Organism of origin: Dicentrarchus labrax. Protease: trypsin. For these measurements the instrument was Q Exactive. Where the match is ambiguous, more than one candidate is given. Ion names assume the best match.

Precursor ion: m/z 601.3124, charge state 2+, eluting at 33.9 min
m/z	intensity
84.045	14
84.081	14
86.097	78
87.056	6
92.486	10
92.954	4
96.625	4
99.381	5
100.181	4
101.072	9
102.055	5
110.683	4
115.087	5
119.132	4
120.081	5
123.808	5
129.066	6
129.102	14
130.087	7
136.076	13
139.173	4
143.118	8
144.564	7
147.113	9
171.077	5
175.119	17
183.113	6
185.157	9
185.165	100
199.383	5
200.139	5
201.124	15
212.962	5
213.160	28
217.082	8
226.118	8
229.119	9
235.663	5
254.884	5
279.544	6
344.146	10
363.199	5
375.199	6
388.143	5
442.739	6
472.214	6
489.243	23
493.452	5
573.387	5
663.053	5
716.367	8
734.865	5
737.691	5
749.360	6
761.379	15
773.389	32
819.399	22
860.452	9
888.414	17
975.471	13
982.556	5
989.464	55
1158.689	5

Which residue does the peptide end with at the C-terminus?
Arginine, symbol R.

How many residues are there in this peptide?
Residue count: 11.

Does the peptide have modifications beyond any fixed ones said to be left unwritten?
No, none to report.

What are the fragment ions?
y1 at 175.119 | y3 at 375.199 | y4 at 489.243 | y6 at 716.367 | y7 at 773.389 | y8 at 888.414 | y9 at 989.464 | b2 at 213.160 | y4-NH3 at 472.214 | a2 at 185.165 | int. VT-H2O at 183.113 | int. VT at 201.124 | int. TD at 217.082 | immonium E-H2O at 84.045 | immonium L/I at 86.097 | immonium N at 87.056 | immonium E at 102.055

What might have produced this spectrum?
* LVTDGNINAER (0.99)

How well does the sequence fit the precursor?
Theoretical m/z 601.3122; mass error +0.3 ppm.

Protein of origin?
Spectrin beta chain (LOC127373463, A0A8C4HQD9), residues 1266 to 1276.